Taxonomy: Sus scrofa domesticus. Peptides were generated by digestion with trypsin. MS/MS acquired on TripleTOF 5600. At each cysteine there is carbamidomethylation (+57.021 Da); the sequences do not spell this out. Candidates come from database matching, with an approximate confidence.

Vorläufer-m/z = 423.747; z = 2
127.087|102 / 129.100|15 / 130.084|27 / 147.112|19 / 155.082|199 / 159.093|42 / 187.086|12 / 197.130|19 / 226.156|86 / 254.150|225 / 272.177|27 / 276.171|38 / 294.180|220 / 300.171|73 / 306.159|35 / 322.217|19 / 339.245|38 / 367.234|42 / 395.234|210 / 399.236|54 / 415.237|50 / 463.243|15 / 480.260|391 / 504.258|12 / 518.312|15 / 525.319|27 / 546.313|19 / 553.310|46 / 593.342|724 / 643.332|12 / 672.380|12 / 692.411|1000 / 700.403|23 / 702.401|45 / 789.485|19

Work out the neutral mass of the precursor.
(m/z − 1.00728) × 2 = 845.479 Da.

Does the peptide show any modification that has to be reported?
No modifications to list.

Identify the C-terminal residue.
That is lysine (K).

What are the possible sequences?
1. GPVLWFK (99%)

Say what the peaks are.
mz,ion
127.087,a2
130.084,y1-NH3
147.112,y1
155.082,b2
159.093,W immonium
197.130,internal-PV
226.156,a3
254.150,b3
272.177,internal-LW-CO
276.171,y2-H2O
294.180,y2
300.171,internal-LW
367.234,b4
395.234,y6^2
399.236,internal-VLW
415.237,parent-NH3^2
463.243,y3-NH3
480.260,y3
525.319,a5
553.310,b5
593.342,y4
692.411,y5

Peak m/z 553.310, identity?
The ion observed at m/z 553.310 is b5. It represents the first 5 residues (GPVLW), charge 1+.

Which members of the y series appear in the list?
y1, y2, y3, y4, y5 and y6.

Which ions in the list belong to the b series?
b2, b3, b4 and b5.